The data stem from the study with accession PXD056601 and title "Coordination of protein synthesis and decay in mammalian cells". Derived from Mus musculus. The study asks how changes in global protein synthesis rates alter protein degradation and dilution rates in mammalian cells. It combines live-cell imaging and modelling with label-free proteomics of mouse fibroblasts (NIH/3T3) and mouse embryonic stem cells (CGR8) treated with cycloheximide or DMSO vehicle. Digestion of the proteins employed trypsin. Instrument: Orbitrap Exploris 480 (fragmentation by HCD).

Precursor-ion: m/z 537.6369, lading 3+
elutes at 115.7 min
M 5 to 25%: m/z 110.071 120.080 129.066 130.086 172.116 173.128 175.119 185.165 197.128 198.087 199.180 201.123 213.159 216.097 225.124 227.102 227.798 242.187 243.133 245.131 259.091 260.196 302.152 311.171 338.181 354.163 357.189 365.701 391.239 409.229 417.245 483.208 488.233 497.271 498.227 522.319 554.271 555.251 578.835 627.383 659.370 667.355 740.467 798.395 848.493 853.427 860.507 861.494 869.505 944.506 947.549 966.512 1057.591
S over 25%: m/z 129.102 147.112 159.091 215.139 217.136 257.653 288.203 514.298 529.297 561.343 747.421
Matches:
1) EIEELKELLPEIR, confident, 99%
Modifications: none | Elemental formula: C72H123N17O24 | Error: -2.4 ppm | Share of listed intensity explained: 33% | Bond coverage: 8 of 12 | Protein: Nuclear autoantigenic sperm protein (Nasp, Q99MD9) | Residues the ladder does not order: E1-I2, E3-K6
Explained peaks: 175.119 y1, 215.139 a2, 225.124 b2-H2O, 243.133 b2, 257.653 y4 2+, 288.203 y2, 354.163 b3-H2O, 417.245 y3, 483.208 b4-H2O, 497.271 y4-NH3, 514.298 y4, 627.383 y5, 740.467 y6, 853.427 b7-H2O, 869.505 y7, 966.512 b8-H2O
Apparently also in the isolation window: QSLWGLMIK (2+, m/z 538.30): 147.112 y1, 216.097 b2, 260.196 y2, 391.239 y3, 561.343 y5, 747.421 y6, 860.507 y7